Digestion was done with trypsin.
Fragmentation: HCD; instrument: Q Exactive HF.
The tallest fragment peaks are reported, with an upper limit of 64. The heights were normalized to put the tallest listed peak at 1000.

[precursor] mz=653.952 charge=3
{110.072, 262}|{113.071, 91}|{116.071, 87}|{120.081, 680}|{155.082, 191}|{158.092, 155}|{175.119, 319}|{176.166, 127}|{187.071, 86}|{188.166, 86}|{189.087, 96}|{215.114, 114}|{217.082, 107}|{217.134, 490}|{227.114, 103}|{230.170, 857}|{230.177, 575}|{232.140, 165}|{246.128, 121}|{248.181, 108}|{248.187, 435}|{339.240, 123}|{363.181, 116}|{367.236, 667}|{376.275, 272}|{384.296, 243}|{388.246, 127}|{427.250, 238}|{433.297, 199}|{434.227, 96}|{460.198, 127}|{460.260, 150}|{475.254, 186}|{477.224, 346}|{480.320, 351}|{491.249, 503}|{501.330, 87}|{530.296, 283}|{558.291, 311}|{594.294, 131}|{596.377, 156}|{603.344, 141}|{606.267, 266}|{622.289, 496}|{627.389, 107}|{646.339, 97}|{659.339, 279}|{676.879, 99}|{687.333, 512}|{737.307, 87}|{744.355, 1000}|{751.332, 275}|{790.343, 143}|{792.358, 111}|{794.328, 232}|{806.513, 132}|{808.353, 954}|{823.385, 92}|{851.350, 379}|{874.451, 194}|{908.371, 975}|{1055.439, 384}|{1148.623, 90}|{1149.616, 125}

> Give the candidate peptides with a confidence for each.
[TMT6plex]-M[Oxidation]GGMEGPFGGGMENMGR
How sure: 95%

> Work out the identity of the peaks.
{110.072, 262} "unknown"|{113.071, 91} "unknown"|{116.071, 87} "unknown"|{120.081, 680} "Imm-F"|{155.082, 191} "unknown"|{158.092, 155} "y1-NH3"|{175.119, 319} "y1"|{176.166, 127} "unknown"|{187.071, 86} "unknown"|{188.166, 86} "unknown"|{189.087, 96} "unknown"|{215.114, 114} "y2-NH3"|{217.082, 107} "unknown"|{217.134, 490} "unknown"|{227.114, 103} "unknown"|{230.170, 857} "intact tag"|{230.177, 575} "unknown"|{232.140, 165} "y2"|{246.128, 121} "unknown"|{248.181, 108} "unknown"|{248.187, 435} "unknown"|{339.240, 123} "unknown"|{363.181, 116} "y3"|{367.236, 667} "unknown"|{376.275, 272} "unknown"|{384.296, 243} "unknown"|{388.246, 127} "unknown"|{427.250, 238} "b3-CH4SO"|{433.297, 199} "unknown"|{434.227, 96} "b2"|{460.198, 127} "y4-NH3"|{460.260, 150} "unknown"|{475.254, 186} "unknown"|{477.224, 346} "y4"|{480.320, 351} "unknown"|{491.249, 503} "b3"|{501.330, 87} "unknown"|{530.296, 283} "unknown"|{558.291, 311} "b4-CH4SO"|{594.294, 131} "a4"|{596.377, 156} "unknown"|{603.344, 141} "unknown"|{606.267, 266} "y5"|{622.289, 496} "b4"|{627.389, 107} "unknown"|{646.339, 97} "unknown"|{659.339, 279} "unknown"|{676.879, 99} "unknown"|{687.333, 512} "b5-CH4SO"|{737.307, 87} "y6"|{744.355, 1000} "b6-CH4SO"|{751.332, 275} "b5"|{790.343, 143} "b6-H2O"|{792.358, 111} "unknown"|{794.328, 232} "y7"|{806.513, 132} "unknown"|{808.353, 954} "b6"|{823.385, 92} "unknown"|{851.350, 379} "y8"|{874.451, 194} "unknown"|{908.371, 975} "y9"|{1055.439, 384} "y10"|{1148.623, 90} "unknown"|{1149.616, 125} "unknown"